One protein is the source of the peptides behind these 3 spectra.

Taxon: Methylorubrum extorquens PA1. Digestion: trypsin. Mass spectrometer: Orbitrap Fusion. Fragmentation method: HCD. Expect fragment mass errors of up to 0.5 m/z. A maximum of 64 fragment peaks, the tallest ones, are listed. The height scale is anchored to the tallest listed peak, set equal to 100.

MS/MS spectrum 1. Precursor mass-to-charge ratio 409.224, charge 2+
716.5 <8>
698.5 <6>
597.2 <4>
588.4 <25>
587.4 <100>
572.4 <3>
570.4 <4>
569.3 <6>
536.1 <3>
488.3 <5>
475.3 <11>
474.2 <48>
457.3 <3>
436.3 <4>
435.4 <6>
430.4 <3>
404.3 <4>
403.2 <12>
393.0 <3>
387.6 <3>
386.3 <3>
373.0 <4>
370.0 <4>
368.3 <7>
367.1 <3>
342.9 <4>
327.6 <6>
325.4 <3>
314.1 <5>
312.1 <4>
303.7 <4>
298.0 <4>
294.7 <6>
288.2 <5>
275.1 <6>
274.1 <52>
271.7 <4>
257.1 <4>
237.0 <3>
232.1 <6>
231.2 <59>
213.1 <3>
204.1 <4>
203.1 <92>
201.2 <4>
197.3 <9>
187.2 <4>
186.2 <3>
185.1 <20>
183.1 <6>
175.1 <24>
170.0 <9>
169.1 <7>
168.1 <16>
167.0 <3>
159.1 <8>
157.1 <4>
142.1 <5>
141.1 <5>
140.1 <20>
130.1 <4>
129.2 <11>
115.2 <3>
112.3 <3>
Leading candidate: TELAEVR, very high, 99%
Matched peaks: 157.1 = y1-18; 175.1 = y1; 203.1 = a2; 213.1 = b2-18; 231.2 = b2; 257.1 = y2-17; 274.1 = y2; 403.2 = y3; 404.3 = y3 isotope; 457.3 = y4-17; 474.2 = y4; 475.3 = y4 isotope; 569.3 = y5-18; 587.4 = y5; 588.4 = y5 isotope; 716.5 = y6

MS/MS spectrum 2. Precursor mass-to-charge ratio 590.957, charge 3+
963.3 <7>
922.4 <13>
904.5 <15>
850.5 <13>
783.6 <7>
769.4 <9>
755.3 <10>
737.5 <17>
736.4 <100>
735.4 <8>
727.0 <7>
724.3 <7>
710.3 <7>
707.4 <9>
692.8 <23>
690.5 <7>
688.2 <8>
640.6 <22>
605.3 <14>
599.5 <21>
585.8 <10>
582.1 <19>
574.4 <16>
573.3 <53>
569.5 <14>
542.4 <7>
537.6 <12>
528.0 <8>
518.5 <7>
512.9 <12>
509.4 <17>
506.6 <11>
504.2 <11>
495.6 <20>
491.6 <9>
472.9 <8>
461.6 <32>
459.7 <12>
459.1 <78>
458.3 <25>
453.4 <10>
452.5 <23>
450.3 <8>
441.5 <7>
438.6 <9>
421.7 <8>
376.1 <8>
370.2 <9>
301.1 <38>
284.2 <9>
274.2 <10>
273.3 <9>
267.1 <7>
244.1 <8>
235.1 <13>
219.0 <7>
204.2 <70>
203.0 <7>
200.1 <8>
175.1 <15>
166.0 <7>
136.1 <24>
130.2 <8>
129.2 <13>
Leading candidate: YHPHGDQSIYDALVR, very high, 99%
Matched peaks: 136.1 = imm Y; 175.1 = y1; 274.2 = y2; 301.1 = b2; 370.2 = a3 or y3-17; 458.3 = y4; 461.6 = b8^2+; 509.4 = b9-18^2+; 573.3 = y5; 574.4 = y5 isotope; 692.8 = b12^2+; 707.4 = b6; 727.0 = y13-18^2+; 736.4 = y6; 737.5 = y6 isotope; 922.4 = b8

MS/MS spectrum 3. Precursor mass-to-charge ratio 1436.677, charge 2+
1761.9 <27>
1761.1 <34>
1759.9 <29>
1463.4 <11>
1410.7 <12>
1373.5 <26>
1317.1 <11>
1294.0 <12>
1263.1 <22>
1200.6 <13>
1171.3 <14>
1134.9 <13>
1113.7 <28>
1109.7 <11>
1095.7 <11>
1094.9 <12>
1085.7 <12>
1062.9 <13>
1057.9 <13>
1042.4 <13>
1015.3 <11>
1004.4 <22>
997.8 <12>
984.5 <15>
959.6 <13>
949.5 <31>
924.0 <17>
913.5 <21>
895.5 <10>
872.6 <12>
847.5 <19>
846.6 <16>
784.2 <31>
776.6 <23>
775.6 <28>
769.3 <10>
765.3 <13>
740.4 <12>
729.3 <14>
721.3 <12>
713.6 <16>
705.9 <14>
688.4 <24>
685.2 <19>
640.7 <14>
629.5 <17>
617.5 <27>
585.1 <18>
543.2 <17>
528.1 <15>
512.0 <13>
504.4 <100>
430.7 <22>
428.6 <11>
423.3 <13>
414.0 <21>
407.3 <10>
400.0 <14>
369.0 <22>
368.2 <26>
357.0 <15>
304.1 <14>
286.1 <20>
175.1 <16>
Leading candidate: AVIGDAGEAEAEPAEAEEASEASAISLER, very high, 99%
Matched peaks: 175.1 = y1; 304.1 = y2; 504.4 = y4; 617.5 = y5; 688.4 = y6; 713.6 = b8; 775.6 = y7; 784.2 = b9; 846.6 = y8; 895.5 = b10-18; 913.5 = b10; 984.5 = b11; 1085.7 = a12; 1095.7 = b12-18; 1113.7 = b12; 1410.7 = b15; 1759.9 = y17; 1761.1 = y17 isotope

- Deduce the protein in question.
  DNA gyrase subunit A (gyrA, A0A1P8QMZ6).

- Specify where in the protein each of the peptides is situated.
  YHPHGDQSIYDALVR (88-102), TELAEVR (506-512), AVIGDAGEAEAEPAEAEEASEASAISLER (764-792).

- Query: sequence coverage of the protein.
  51 of its 911 residues (6%).